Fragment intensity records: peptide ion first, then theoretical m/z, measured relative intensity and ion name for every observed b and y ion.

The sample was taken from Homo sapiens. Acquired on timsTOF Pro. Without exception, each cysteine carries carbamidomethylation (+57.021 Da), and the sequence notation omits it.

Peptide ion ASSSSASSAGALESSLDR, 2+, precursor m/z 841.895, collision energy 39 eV
    333.14 79.7 [b4]
    420.17 53.7 [b5]
    490.26 46.3 [y4]
    577.29 43.1 [y5]
    578.24 37.4 [b7]
    706.34 100.0 [y6]
    736.31 54.5 [b9]
    793.33 72.4 [b10]
    819.42 46.3 [y7]
    890.46 58.5 [y8]
    947.48 70.8 [y9]
    977.45 65.9 [b12]
    1018.52 76.4 [y10]
    1105.55 33.3 [y11]
    1192.58 83.7 [y12]
    1263.62 32.5 [y13]
    1350.65 53.7 [y14]
    1437.68 68.3 [y15]

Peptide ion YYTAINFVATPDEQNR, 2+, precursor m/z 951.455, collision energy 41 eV
    428.18 45.6 [b3]
    499.22 59.7 [b4]
    612.30 50.9 [b5]
    726.35 69.3 [b6]
    758.34 66.7 [y6]
    859.39 14.0 [y7]
    930.43 100.0 [y8]
    1029.50 86.0 [y9]
    1176.56 57.0 [y10]
    1290.61 44.7 [y11]
    1403.69 36.0 [y12]

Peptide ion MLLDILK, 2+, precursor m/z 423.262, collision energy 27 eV
    245.13 53.7 [b2]
    260.20 100.0 [y2]
    373.28 42.7 [y3]
    473.24 43.9 [b4]
    488.31 69.5 [y4]
    601.39 80.5 [y5]
    714.48 48.8 [y6]

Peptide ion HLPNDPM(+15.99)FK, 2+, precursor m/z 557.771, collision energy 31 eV
    462.25 69.9 [b4]
    538.27 82.3 [y4]
    577.27 85.8 [b5]
    653.30 100.0 [y5]
    821.36 82.3 [b7]
    864.39 56.6 [y7]

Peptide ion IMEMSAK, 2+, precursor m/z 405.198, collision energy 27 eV
    218.15 98.4 [y2]
    305.18 88.8 [y3]
    436.22 69.6 [y4]
    565.27 73.6 [y5]
    696.31 100.0 [y6]

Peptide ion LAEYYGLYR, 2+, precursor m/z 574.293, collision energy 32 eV
    314.17 32.5 [b3]
    338.18 30.8 [y2]
    451.27 23.4 [y3]
    477.23 35.9 [b4]
    508.29 100.0 [y4]
    671.35 99.2 [y5]
    834.41 25.4 [y6]
    963.46 85.0 [y7]
    1034.49 68.7 [y8]

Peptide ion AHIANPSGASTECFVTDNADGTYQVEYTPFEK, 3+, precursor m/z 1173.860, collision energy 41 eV
    393.22 73.8 [b4]
    507.27 42.8 [b5]
    520.28 60.1 [y4]
    621.32 57.1 [y5]
    648.79 56.5 [b13^2]
    731.35 63.7 [y12^2]
    771.85 100.0 [b15^2]
    784.39 86.3 [y6]
    819.41 60.1 [b9]
    879.89 42.3 [b17^2]
    881.40 51.8 [y15^2]
    913.43 41.1 [y7]
    936.91 30.3 [b18^2]
    938.92 41.1 [y16^2]
    972.43 60.7 [b19^2]
    989.44 46.4 [y17^2]
    1012.50 37.5 [y8]
    1029.94 33.9 [b20^2]
    1108.98 36.3 [b22^2]
    1136.53 28.6 [b12]
    1140.56 35.1 [y9]
    1190.51 42.8 [b23^2]
    1192.52 28.6 [y20^2]
    1254.54 52.4 [b24^2]
    1296.56 27.4 [b13]
    1303.62 28.6 [y10]
    1304.07 41.7 [b25^2]
    1368.60 43.5 [b26^2]
    1461.69 40.5 [y12]
    1500.65 53.0 [b28^2]
    1542.70 38.7 [b15]
    1576.72 49.4 [y13]